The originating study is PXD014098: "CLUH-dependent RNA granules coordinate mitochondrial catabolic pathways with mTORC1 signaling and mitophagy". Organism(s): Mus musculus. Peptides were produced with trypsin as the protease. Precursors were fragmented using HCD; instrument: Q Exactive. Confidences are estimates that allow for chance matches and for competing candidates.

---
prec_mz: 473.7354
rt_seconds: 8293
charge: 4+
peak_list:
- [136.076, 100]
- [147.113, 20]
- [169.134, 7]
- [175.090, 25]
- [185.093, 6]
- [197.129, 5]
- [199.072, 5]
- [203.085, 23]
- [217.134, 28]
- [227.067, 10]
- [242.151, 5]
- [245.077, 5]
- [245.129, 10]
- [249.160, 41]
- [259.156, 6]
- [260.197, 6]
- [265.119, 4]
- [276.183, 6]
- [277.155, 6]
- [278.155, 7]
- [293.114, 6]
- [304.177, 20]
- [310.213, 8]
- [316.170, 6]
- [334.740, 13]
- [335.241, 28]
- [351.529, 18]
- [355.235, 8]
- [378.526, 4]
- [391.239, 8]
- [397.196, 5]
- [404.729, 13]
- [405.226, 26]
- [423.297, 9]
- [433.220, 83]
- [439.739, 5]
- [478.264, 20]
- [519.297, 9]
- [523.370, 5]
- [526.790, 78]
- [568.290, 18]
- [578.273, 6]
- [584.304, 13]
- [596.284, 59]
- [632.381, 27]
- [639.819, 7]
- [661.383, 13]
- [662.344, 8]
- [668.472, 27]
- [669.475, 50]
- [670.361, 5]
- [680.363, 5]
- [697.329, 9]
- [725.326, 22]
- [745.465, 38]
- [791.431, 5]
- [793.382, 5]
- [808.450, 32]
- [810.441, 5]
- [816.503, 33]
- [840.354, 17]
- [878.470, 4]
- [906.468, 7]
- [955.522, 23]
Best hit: RFEYEDPFFNRMLK (secure, 99%)
Molecular formula: C88H126N22O23S
Mass error: +2.0 ppm
Matched intensity: 62%
Organism: Mus musculus
Observed mass: 1890.912 Da
Peak identities: immonium Y = 136.076; y_1 = 147.113; int. PF-CO = 217.134; int. ED-H2O = 227.067; int. ED = 245.077; int. PF = 245.129; y_2 = 260.197; int. EY-CO = 265.119; a_2 = 276.183; int. EY = 293.114; b_2 = 304.177; y_8^3 = 351.529; y_3 = 391.239; y_6^2 = 404.729; a_3 = 405.226; b_3 = 433.220; y_7^2 = 478.264; y_8^2 = 526.790; a_4 = 568.290; b_4-H2O = 578.273; y_9^2 = 584.304; b_4 = 596.284; y_10-H2O^2 = 639.819; y_5 = 661.383; int. PFFNR = 662.344; a_5 = 697.329; b_5 = 725.326; y_6-NH3 = 791.431; int. PFFNRM = 793.382; y_6 = 808.450; b_6 = 840.354; y_7 = 955.522